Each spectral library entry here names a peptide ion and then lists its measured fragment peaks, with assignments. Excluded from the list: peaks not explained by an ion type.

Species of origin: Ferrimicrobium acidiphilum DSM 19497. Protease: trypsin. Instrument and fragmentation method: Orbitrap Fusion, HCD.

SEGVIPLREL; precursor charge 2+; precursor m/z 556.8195
189.087 14 a2
217.082 16 b2
270.182 2 int(GVI)
274.103 21 b3
286.140 1 int(EGV)
314.195 3 y5++
345.177 23 a4
355.161 4 b4-H2O
370.736 2 y6++
373.172 27 b4
417.245 2 y3
458.261 6 a5
468.245 4 b5-H2O
486.256 6 b5
530.330 2 y4
547.815 2 parent-H2O++
610.356 2 y5-NH3
627.382 100 y5
740.466 50 y6
839.534 5 y7
896.555 41 y8
Match confidence: 0.99

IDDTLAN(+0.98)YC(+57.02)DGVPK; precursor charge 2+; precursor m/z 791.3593
229.118 7 b2
244.166 34 y2
314.099 9 int(DDT-H2O)
332.111 8 int(DDT)
344.146 12 b3
400.256 10 y4
417.198 5 a4
427.183 21 b4-H2O
445.194 21 b4
540.263 6 b5-H2O
558.273 8 b5
675.311 9 y6
838.380 18 y7
953.408 48 y8
1024.444 100 y9
1137.532 30 y10
1238.565 13 y11
1338.569 7 b12
1353.597 15 y12
1468.613 12 y13
Match confidence: 0.99

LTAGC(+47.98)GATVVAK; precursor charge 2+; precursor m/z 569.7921
129.102 13 y1-H2O
130.087 6 y1-NH3
145.097 7 int(TA-CO)
147.113 21 y1
173.093 7 int(TA)
187.144 47 a2
197.129 27 b2-H2O
215.139 41 b2
218.150 51 y2
268.166 17 b3-H2O
317.219 100 y3
343.196 8 b4
416.289 40 y4
517.336 59 y5
551.216 7 b6
588.375 28 y6
645.396 82 y7
705.289 12 b8-H2O
796.390 7 y8
853.404 8 y9
924.447 14 y10
Match confidence: 0.90

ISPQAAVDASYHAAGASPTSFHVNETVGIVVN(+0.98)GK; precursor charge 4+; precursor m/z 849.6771
173.129 3 a2
201.124 3 b2
204.135 5 y2
297.154 2 int(PQA)
319.161 4 y3
368.192 1 int(PQAA)
418.229 3 y4
683.871 2 y13++
765.057 3 y23+++
799.651 79 y32++++
799.901 92 y32++++ M+1
800.153 100 y32++++ M+2
821.410 5 y33++++
821.661 7 y33++++ M+1
821.908 12 y33++++ M+2
845.187 3 parent-H2O++++
845.427 2 parent-NH3++++
845.671 3 parent-NH3++++ M+1
872.107 4 y26+++
899.976 2 y17++
910.447 5 y27+++
967.147 10 y29+++
990.828 18 y30+++
1007.510 4 y20++
1033.514 5 y31+++
1043.034 8 y21++
1065.866 12 y32+++
1078.557 5 y22++
1094.876 2 y33+++
1130.607 4 y11
1147.088 2 y23++
1229.685 3 y12
1366.742 1 y13
Match confidence: 0.98

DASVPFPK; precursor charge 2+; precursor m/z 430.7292
120.081 1 F immonium
129.102 5 y1-H2O
130.087 2 y1-NH3
147.113 7 y1
159.077 73 a2
159.113 8 int(SV-CO)
187.072 29 b2
187.108 4 int(SV)
217.134 8 int(PF-CO)
226.155 11 y2-H2O
244.166 100 y2
244.647 3 y4++
245.129 10 int(PF)
256.093 22 b3-H2O
274.104 10 b3
284.161 3 int(SVP)
355.162 3 b4-H2O
391.234 7 y3
488.287 68 y4
587.356 9 y5
674.387 25 y6
Match confidence: 0.99